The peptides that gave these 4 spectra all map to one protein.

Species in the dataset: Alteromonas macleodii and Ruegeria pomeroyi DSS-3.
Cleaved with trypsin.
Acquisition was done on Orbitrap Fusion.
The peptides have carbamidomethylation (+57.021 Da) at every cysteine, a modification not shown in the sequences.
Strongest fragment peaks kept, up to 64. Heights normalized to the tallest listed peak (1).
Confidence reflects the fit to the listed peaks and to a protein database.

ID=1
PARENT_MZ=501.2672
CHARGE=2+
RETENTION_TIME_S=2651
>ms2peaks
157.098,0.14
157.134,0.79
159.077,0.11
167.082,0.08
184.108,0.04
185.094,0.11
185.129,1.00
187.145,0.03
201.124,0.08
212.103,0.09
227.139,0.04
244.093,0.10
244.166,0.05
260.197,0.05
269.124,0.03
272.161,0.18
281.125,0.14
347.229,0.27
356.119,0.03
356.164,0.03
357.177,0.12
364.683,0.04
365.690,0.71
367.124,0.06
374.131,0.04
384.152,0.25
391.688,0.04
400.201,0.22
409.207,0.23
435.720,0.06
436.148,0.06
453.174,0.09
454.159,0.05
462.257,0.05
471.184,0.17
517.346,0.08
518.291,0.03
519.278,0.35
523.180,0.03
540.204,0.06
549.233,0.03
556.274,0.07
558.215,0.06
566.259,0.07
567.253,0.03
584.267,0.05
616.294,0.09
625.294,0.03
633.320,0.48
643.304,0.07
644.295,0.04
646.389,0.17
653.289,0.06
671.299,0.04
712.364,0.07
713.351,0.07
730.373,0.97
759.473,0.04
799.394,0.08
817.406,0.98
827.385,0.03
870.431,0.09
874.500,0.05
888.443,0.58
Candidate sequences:
* IASPNGDSIK (secure, 99%)
Explained peaks: 157.10 internal SP-CO | 157.13 a2+ | 159.08 internal AS | 167.08 internal SP-H2O | 184.11 internal PN-CO | 185.09 internal SP | 185.13 b2+ | 201.12 internal SI | 212.10 internal PN | 244.17 a3+ | 260.20 y2+ | 269.12 internal PNG | 272.16 b3+ | 347.23 y3+ | 357.18 y7-NH3++ | 365.69 y7++ | 374.13 internal NGDS | 384.15 internal PNGD | 400.20 y8-H2O++ | 409.21 y8++ | 435.72 y9-H2O++ | 462.26 y4+ | 471.18 internal PNGDS | 519.28 y5+ | 584.27 internal PNGDSI | 616.29 y6-NH3+ | 633.32 y6+ | 712.36 y7-H2O+ | 713.35 y7-NH3+ | 730.37 y7+ | 799.39 y8-H2O+ | 817.41 y8+ | 870.43 y9-H2O+ | 888.44 y9+

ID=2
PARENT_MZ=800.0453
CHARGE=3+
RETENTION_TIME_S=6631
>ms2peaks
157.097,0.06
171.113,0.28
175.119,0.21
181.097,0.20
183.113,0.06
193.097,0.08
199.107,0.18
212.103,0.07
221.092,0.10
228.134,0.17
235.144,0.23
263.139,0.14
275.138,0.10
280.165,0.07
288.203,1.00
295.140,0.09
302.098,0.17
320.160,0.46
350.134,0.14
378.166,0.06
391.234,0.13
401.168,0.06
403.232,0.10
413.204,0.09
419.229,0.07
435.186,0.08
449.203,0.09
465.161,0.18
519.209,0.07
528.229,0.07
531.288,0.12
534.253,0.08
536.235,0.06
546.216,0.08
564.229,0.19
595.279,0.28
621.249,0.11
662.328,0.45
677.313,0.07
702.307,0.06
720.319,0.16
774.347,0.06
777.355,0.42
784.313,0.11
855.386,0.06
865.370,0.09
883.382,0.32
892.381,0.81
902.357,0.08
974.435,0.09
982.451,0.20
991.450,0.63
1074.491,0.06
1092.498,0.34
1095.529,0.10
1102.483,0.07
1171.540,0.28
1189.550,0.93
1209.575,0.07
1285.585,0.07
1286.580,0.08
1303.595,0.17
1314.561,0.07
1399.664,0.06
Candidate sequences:
* VGYVDGEYVLNPTVDDMQDLR (secure, 99%)
Explained peaks: 157.10 b2+ | 171.11 internal PT-CO | 175.12 y1+ | 181.10 internal PT-H2O | 193.10 internal GY-CO | 199.11 internal PT | 212.10 internal NP | 221.09 internal GY | 228.13 internal LN | 235.14 internal YV-CO | 263.14 internal YV | 288.20 y2+ | 302.10 internal DGE | 320.16 b3+ | 350.13 internal GEY | 378.17 internal YVD | 391.23 a4+ | 401.17 internal VDGE | 403.23 y3+ | 413.20 internal PTVD | 419.23 b4+ | 435.19 internal GYVD | 449.20 internal GEYV | 465.16 internal DGEY | 528.23 internal PTVDD | 531.29 y4+ | 534.25 b5+ | 595.28 y10++ | 662.33 y5+ | 702.31 b7-H2O+ | 720.32 b7+ | 777.36 y6+ | 855.39 a8+ | 865.37 b8-H2O+ | 883.38 b8+ | 892.38 y7+ | 982.45 b9+ | 991.45 y8+ | 1074.49 y9-H2O+ | 1092.50 y9+ | 1095.53 b10+ | 1171.54 y10-H2O+ | 1189.55 y10+ | 1209.58 b11+ | 1285.59 y11-H2O+ | 1286.58 y11-H2O+ iso1 | 1303.60 y11+

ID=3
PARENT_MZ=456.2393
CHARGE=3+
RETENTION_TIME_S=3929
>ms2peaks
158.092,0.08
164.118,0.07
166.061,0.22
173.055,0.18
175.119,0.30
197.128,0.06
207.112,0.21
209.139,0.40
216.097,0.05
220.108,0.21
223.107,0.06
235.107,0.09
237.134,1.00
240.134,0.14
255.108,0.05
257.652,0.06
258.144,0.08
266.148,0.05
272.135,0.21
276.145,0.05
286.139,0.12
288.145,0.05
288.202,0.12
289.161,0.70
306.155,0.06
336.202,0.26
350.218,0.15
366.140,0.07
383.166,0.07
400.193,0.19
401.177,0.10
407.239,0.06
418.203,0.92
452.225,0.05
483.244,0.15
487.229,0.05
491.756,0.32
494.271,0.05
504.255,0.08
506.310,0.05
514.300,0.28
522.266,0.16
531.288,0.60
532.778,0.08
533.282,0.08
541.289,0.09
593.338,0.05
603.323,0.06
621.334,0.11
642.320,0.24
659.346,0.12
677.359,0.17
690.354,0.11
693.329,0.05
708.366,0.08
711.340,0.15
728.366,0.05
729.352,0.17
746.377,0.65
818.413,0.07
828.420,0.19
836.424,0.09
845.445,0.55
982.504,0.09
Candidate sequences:
* DGLVHVSQIENR (secure, 99%)
Explained peaks: 158.09 y1-NH3+ | 173.06 b2+ | 175.12 y1+ | 209.14 internal VH-CO | 216.10 internal SQ | 237.13 internal VH | 258.14 a3+ | 266.15 y4++ | 272.14 y2-NH3+ | 286.14 b3+ | 289.16 y2+ | 336.20 internal VHV | 350.22 internal LVH | 400.19 y3-H2O+ | 401.18 y3-NH3+ | 407.24 internal GLVH | 418.20 y3+ | 452.23 internal HVSQ | 483.24 y8-NH3++ | 491.76 y8++ | 494.27 a5+ | 504.26 b5-H2O+ | 522.27 b5+ | 531.29 y4+ | 532.78 y9-NH3++ | 533.28 y9-NH3++ iso1 | 541.29 y9++ | 593.34 a6+ | 603.32 b6-H2O+ | 621.33 b6+ | 642.32 y5-NH3+ | 659.35 y5+ | 690.35 b7-H2O+ | 708.37 b7+ | 728.37 y6-H2O+ | 729.35 y6-NH3+ | 746.38 y6+ | 818.41 b8-H2O+ | 828.42 y7-NH3+ | 836.42 b8+ | 845.45 y7+ | 982.50 y8+

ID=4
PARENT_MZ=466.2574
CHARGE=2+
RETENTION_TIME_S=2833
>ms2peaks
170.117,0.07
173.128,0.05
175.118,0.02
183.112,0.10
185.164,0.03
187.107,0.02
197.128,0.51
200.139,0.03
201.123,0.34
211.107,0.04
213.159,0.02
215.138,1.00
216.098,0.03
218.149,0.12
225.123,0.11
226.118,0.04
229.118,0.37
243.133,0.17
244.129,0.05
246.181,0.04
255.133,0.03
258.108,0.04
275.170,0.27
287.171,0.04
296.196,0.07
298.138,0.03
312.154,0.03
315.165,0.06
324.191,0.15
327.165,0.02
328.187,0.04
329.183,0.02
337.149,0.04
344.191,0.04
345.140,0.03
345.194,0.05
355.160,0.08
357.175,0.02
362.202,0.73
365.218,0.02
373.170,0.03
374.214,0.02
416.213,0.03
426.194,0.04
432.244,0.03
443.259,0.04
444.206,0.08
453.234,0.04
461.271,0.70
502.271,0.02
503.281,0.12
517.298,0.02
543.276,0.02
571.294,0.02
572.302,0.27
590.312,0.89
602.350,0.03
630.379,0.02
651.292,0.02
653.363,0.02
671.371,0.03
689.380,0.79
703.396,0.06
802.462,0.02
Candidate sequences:
* EIVEVSGAK (secure, 99%)
Explained peaks: 185.16 internal IV-CO | 187.11 internal VS | 200.14 y2-H2O+ | 201.12 y2-NH3+ | 211.11 internal VE-H2O | 213.16 internal IV | 215.14 a2+ | 216.10 internal SGA | 218.15 y2+ | 225.12 b2-H2O+ | 226.12 internal VSG-H2O | 229.12 internal VE | 243.13 b2+ | 244.13 internal VSG | 275.17 y3+ | 315.17 internal VSGA | 324.19 b3-H2O+ | 328.19 internal VEV | 344.19 y4-H2O+ | 345.19 y7++ | 362.20 y4+ | 373.17 internal EVSG | 443.26 y5-H2O+ | 453.23 b4-H2O+ | 461.27 y5+ | 572.30 y6-H2O+ | 590.31 y6+ | 671.37 y7-H2O+ | 689.38 y7+ | 802.46 y8+

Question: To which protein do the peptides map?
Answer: Polyribonucleotide nucleotidyltransferase (pnp, Q5LN23, Ruegeria pomeroyi).

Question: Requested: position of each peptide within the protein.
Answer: VGYVDGEYVLNPTVDDMQDLR (154-174), EIVEVSGAK (581-589), IASPNGDSIK (600-609), DGLVHVSQIENR (649-660).

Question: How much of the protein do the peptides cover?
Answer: 52 of 714 residues; coverage 7%.